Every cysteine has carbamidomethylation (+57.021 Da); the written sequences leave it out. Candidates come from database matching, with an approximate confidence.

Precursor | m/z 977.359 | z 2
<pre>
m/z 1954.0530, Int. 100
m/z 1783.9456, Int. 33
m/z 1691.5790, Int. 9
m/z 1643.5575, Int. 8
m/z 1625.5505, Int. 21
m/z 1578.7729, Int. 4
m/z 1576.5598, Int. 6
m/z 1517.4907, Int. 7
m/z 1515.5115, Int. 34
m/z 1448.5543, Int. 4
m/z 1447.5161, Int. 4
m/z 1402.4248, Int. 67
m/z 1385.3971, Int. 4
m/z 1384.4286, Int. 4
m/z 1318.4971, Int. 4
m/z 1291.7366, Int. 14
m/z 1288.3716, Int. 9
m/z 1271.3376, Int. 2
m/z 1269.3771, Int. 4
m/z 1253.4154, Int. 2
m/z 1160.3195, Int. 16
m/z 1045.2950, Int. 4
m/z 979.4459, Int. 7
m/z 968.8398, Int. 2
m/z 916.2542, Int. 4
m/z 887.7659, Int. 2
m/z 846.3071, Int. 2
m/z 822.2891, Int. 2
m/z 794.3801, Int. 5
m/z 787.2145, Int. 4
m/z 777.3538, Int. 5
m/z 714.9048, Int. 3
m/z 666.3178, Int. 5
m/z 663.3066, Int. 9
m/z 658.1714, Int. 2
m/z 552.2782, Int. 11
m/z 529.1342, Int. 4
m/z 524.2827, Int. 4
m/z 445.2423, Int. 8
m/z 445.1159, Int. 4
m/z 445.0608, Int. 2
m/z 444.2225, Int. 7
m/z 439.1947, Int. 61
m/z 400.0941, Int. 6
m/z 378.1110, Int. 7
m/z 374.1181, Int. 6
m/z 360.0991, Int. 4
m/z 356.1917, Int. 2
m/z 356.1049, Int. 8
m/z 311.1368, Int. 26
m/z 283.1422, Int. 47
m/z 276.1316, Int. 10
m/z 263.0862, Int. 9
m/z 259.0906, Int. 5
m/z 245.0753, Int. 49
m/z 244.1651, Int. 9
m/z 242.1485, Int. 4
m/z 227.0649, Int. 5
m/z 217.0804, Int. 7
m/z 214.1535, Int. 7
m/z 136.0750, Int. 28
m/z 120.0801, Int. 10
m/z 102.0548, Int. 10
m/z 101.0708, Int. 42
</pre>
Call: EDNYDTHNCDDANQDK - 0.60
Neutral mass: 1952.703 Da
Assigned peaks: 101.0708 (Q immonium); 102.0548 (a(1)); 136.0750 (Y immonium); 217.0804 (a(2)); 227.0649 (b(2)-H2O); 245.0753 (b(2)); 846.3071 (y(14)-H2O++); 968.8398 (precursor-NH3++)

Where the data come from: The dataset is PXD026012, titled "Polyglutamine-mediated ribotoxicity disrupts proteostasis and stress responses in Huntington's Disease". The study covers Homo sapiens and Mus musculus. Sample conditions: method: HCD, Orbitrap MS/MS peak list (MaxQuant). Digested with trypsin. The software merged each recognised isotope cluster into one peak at charge 1.